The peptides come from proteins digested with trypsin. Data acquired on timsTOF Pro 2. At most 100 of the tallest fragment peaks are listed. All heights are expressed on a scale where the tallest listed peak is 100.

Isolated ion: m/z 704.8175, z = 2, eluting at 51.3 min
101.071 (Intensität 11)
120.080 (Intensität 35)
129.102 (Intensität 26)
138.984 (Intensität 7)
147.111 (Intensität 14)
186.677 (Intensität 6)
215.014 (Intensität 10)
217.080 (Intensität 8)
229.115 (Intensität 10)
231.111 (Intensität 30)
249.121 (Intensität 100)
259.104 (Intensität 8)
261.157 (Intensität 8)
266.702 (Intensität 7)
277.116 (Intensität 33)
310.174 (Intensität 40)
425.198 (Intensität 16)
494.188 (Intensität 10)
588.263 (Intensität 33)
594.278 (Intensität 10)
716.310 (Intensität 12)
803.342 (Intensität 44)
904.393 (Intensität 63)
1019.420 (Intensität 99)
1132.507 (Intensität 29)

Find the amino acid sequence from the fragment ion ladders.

A precursor at m/z 704.8175 with charge 2+ means a neutral mass of 1407.620 Da.

Reading the y ions from the C-terminus, with water plus a proton (19.018) as the start:
y1 147.111: +128.093 = K
y2 310.174: +163.063 = Y
y3 425.198: +115.024 = D
y4 588.263: +163.065 = Y
y5 716.310: +128.047 = Q
y6 803.342: +87.032 = S
y7 904.393: +101.051 = T
y8 1019.420: +115.027 = D
y9 1132.507: +113.087 = L/I
Final y -> MH+: 276.12 = a gap that may be E + F (this step gives no order)

Together the steps give [gap 276.12]LDTSQYDYK, with each open stretch written as its mass. L = Leu or Ile.

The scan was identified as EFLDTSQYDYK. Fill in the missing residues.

EF weighs 276.111, for the gap of 276.12.
Its calculated mass is 1407.619 Da, and the precursor gives 1407.620.

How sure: 0.99
Identified fragments:
mz,ion
101.071,Imm-Q
120.080,Imm-F
129.102,y1-H2O
147.111,y1
217.080,int. DT
229.115,int. LD
249.121,a2
259.104,b2-H2O
261.157,int. FL
277.116,b2
310.174,y2
425.198,y3
588.263,y4
716.310,y5
803.342,y6
904.393,y7
1019.420,y8
1132.507,y9